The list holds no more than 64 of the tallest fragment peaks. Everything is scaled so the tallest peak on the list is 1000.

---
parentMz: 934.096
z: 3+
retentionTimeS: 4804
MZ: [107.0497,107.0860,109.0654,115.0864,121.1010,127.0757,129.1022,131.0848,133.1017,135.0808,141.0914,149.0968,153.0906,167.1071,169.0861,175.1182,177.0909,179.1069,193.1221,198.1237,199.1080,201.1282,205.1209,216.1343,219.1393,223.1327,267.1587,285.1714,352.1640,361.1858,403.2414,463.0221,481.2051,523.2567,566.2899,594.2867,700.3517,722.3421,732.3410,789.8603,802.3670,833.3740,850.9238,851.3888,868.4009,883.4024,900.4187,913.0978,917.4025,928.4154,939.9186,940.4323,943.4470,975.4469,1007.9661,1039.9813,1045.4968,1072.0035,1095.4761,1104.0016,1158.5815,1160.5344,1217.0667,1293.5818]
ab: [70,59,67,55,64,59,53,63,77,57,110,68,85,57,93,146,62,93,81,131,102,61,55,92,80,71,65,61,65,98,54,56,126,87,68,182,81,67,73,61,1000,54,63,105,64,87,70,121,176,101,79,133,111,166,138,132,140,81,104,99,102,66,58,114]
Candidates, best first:
1. TPH[+15.9949]EIQEANSVDM[+15.9949]SALKDPQTDADR (0.60)
2. TP[+15.9949]HEIQEANSVDM[+15.9949]SALKDPQTDADR (0.15)
The site of the modification is ambiguous.
Precursor neutral mass: 2799.266 Da
Fragment assignments (best match): 175.1182 is y1; 361.1858 is y3; 802.3670 is y7; 917.4025 is y8; 1045.4968 is y9; 523.2567 is y9++; 1158.5815 is y10; 732.3410 is y13++; 789.8603 is y14++; 939.9186 is y17++; 975.4469 is y18++; 1039.9813 is y19++; 1104.0016 is y20++; 1160.5344 is y21++; 900.4187 is y24+++; 199.1080 is b2; 352.1640 is b3; 481.2051 is b4; 594.2867 is b5; 722.3421 is b6; 851.3888 is b7; 943.4470 is y18-CH4SO++; 1007.9661 is y19-CH4SO++; 1072.0035 is y20-CH4SO++; 1095.4761 is y20-NH3++; 833.3740 is b7-H2O; 566.2899 is a5; 928.4154 is p-NH3+++

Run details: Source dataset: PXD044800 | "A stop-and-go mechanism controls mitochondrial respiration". The material is from Saccharomyces cerevisiae. Sample details: material: mitochondria. Proteins were digested with trypsin. Note that the instrument was Orbitrap Exploris 480.